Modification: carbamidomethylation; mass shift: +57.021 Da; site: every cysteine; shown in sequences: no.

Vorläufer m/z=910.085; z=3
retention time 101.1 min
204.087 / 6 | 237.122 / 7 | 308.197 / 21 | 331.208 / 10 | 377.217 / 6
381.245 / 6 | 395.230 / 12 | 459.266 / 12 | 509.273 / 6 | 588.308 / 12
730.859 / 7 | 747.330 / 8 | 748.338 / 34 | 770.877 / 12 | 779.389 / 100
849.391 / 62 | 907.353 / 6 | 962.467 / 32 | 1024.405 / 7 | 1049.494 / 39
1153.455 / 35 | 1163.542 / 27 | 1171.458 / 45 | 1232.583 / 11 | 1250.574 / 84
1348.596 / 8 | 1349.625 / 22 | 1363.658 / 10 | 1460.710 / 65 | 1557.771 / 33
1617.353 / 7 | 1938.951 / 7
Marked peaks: 331.208: y3 +GVR | 459.266: y4 +Q | 588.308: y5 +E | 748.338: y6 +C | 849.391: y7 +T | 962.467: y8 +L | 1049.494: y9 +S | 1163.542: y10 +N | 1250.574: y11 +S | 1363.658: y12 +I | 1460.710: y13 +P | 730.859: y13(2+) | 1557.771: y14 +P | 779.389: y14(2+) | 1171.458: b9 | 770.877: y14-NH3(2+) | 1153.455: b9-H2O | 237.122: a2 | 308.197: internal PPI | 395.230: internal PPIS | 509.273: internal PPISN
Putative peptide: YTCKEDSWTPPISNSLTCEQGVR
Reliability: very strong
PTMs: only the fixed ones | Chemical formula: C115H178N32O41S2 | Theoretical neutral mass: 2727.2269 Da | Matched intensity: 88% | Bonds covered: 12 of 22 | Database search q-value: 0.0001 | Neutral mass: 2727.233 Da | Order not fixed by the main ion series: Y1-T9, G21-R23

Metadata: For digestion, trypsin was used. The instrument used was Q Exactive Plus.